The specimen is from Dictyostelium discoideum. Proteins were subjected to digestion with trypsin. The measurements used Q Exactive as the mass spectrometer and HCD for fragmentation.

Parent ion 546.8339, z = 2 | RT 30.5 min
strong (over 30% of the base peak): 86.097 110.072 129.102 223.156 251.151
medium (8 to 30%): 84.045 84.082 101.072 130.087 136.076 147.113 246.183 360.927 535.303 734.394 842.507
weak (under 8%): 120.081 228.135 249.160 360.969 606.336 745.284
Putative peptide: HINLGAQLVK
Assignment confidence: 99%
Modifications: none
Theoretical neutral mass: 1091.6451 Da
Bonds covered: 6 of 9
From protein: 60 kDa heat shock protein, mitochondrial (hspA, Q54J97)
Neutral mass: 1091.653 Da
Residues the ladder does not order: H1-I2, N3-G5
Peak labels: {"immonium H": 110.072, "a2": 223.156, "immonium L/I": 86.097, "b2": 251.151, "y1-H2O": 129.102, "y8": 842.507, "immonium K-NH3": 84.082, "y1": 147.113, "y1-NH3": 130.087, "b7": 734.394, "immonium Q-NH3": 84.045, "b5": 535.303, "immonium Q": 101.072, "y2": 246.183, "b6": 606.336, "internal IN": 228.135}